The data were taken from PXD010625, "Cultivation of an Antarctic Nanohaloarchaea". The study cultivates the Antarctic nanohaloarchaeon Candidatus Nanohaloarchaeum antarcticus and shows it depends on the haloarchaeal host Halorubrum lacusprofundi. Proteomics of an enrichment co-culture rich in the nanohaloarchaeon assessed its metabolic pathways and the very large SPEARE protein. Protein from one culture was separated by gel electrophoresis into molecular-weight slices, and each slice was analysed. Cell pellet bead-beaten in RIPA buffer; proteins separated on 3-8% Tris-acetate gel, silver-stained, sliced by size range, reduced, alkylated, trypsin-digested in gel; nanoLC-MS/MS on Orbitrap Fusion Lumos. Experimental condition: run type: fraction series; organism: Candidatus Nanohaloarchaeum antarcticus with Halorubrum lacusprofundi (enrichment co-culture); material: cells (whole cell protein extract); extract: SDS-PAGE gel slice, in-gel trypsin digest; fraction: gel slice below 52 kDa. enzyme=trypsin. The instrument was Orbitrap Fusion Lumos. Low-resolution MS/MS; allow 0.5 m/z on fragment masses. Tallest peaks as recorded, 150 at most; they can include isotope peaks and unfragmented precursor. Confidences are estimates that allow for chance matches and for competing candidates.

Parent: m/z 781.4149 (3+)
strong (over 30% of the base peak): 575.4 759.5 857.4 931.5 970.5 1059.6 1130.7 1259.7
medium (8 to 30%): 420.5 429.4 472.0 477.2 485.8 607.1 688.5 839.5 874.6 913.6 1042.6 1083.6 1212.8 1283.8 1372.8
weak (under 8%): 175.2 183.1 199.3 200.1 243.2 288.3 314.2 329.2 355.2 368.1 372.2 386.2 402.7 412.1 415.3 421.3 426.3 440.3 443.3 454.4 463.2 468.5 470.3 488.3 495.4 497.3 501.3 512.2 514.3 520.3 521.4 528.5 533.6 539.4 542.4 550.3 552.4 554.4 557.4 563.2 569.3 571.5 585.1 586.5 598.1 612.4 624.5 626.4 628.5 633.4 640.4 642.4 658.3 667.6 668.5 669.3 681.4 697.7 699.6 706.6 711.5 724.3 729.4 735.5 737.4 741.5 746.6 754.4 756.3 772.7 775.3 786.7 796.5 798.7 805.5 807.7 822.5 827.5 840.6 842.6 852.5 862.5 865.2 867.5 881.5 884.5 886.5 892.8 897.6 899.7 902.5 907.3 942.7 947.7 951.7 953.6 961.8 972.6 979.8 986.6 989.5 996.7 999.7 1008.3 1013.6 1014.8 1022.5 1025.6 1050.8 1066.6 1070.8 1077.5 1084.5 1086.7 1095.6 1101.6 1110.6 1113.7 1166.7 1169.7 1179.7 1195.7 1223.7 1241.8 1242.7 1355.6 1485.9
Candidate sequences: {"AQGEKQSQILEAQGDAISTVLR": "secure"}
Molecular formula: C98H168N30O36 | Monoisotopic mass: 2341.2238 Da | Precursor mass error: -0.4 ppm | Bonds covered: 16 of 21 | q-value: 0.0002 | Neutral mass: 2341.223 Da | Order not shown by the fragments: A1-Q2, G3-E4, Q6-S7, T19-L21
Fragment matches: 175.2 y1 | 200.1 b2 | 386.2 b4 | 420.5 b8-H2O 2+ | 429.4 b8 2+ | 470.3 y4-H2O | 485.8 b9 2+ | 488.3 y4 | 514.3 b5 | 575.4 y5 | 607.1 b11 2+ | 688.5 y6 | 729.4 b7 | 741.5 y7-H2O | 759.5 y7 | 839.5 b8-H2O | 840.6 b8-H2O iso1 | 857.4 b8 | 874.6 y8 | 913.6 y9-H2O | 931.5 y9 | 970.5 b9 | 1042.6 y10-NH3 | 1059.6 y10 | 1083.6 b10 | 1130.7 y11 | 1212.8 b11 | 1259.7 y12 | 1283.8 b12 | 1372.8 y13 | 1485.9 y14